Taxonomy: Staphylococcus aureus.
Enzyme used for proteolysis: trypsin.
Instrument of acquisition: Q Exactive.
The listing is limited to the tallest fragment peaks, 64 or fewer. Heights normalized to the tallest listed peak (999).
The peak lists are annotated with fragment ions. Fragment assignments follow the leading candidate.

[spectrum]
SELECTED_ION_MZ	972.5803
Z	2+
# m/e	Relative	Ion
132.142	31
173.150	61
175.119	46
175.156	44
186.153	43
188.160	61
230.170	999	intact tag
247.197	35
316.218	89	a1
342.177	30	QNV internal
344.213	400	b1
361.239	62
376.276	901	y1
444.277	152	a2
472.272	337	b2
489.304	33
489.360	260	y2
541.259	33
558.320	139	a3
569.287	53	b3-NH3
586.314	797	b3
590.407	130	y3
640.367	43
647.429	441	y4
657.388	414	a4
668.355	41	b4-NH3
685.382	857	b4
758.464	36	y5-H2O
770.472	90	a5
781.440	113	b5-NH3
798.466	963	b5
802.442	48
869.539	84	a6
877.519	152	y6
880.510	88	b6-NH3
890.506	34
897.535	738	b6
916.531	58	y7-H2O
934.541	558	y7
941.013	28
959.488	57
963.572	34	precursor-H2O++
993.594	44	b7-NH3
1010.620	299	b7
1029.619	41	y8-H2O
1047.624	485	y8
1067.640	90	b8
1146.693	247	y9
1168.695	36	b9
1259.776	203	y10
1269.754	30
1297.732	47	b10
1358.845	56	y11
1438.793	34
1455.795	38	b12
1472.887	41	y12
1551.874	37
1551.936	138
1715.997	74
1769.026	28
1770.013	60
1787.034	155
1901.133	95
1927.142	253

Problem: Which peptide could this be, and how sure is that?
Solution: [TMT6plex]-NQNVLVLGTEGTIK[TMT6plex]
Estimated probability: 99%

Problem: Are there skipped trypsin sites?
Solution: Zero.

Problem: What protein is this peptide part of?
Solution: Glutamate racemase (murI, P63637), residues 108 to 121.

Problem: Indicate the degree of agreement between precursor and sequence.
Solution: We calculate m/z 972.5801, so the error is +0.2 ppm.